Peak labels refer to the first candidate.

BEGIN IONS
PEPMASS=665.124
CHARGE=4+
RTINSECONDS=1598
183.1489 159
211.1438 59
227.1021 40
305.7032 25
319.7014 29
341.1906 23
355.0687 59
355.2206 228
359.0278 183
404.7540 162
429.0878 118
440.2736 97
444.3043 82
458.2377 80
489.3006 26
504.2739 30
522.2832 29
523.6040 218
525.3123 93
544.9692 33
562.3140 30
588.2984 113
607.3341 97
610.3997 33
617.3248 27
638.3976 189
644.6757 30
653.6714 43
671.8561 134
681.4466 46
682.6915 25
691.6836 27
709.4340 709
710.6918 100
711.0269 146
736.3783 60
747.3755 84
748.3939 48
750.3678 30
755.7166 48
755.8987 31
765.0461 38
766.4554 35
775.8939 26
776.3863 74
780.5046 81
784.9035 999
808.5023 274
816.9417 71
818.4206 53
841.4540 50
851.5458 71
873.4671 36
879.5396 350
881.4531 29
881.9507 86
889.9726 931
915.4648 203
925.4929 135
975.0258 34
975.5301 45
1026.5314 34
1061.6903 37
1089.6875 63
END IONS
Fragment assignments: 784.90 y14 2+; 889.97 y16 2+; 709.43 b7; 879.54 b9; 808.50 b8; 355.22 b7 2+; 523.60 y14 3+; 638.40 b6; 404.75 b8 2+; 183.15 int PI-CO; 925.49 y17 2+; 671.86 y12 2+; 440.27 b9 2+; 607.33 y11 2+; 525.31 b5; 444.30 y3; 780.50 a8; 776.39 y14-NH3 2+; 851.55 a9; 736.38 y13 2+; 211.14 int PI; 841.45 y15 2+; 975.53 y18 2+ isotope; 227.10 int PE; 975.03 y18 2+; 1026.53 y9-NH3; 610.40 a6; 319.70 b6 2+; 522.28 y9 2+; 881.45 y16-NH3 2+; 617.32 y17 3+; 775.89 y14-H2O 2+; 341.19 int RPS
Leading candidate: IRPSAIAVAPIPEEGLGEAINDRLR [secure, 99%]
Monoisotopic mass: 2656.4660 Da; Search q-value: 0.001; Source protein: Threonylcarbamoyl-AMP synthase (CCNA_03501, A0A0H3CDG1); Protein positions: 294-318; Residues the ladder does not order: I1-A5, G15-L16, G17-D22, R23-R25

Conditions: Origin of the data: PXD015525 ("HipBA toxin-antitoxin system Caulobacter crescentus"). The sample originates from Caulobacter vibrioides NA1000. Experimental condition: strain: NA1000; material: cells; genotype: wild type; time: exponential phase; medium: PYE; extract: SCX fraction, IMAC phosphopeptide enrichment. The protease used was trypsin. Setup: Q Exactive, HCD.